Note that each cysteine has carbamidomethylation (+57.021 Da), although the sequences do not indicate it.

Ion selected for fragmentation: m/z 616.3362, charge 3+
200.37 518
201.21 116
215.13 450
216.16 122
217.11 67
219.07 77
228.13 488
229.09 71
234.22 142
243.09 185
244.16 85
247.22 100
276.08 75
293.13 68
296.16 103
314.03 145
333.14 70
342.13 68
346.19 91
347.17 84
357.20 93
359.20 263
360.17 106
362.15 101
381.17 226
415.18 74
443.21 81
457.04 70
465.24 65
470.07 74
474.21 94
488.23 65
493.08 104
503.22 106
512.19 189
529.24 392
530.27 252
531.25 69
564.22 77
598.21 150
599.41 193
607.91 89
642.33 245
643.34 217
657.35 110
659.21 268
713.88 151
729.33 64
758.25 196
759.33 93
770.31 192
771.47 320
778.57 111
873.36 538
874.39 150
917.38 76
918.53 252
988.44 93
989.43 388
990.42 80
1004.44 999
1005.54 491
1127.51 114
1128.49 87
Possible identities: {"AGYEIDIDQLIELARK": "90%"}
Error: +1.7 ppm
Matched intensity: 5%
Backbone bonds with an ion: 5 of 15
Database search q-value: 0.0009
From protein: DNA polymerase/3'-5' exonuclease PolX (polX, P94544)
Protein positions: 475-490
Neutral mass: 1845.987 Da
Fragment matches:
y12(2+) 713.88
y13(2+) 778.57
y11(2+) 657.35
b9(2+) 503.22
y6 729.33

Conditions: Derived from Bacillus subtilis subsp. subtilis NCIB 3610 = ATCC 6051 = DSM 10. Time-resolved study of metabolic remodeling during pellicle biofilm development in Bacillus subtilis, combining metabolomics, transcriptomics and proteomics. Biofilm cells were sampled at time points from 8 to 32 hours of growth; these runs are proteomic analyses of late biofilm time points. Recorded for this sample: strain: NCIB 3610; material: pellicle biofilm cells; time: 28 h. The proteins were cleaved with trypsin. The technique used to fragment the peptides was HCD. The fragment scans are low resolution (about ±0.5 m/z).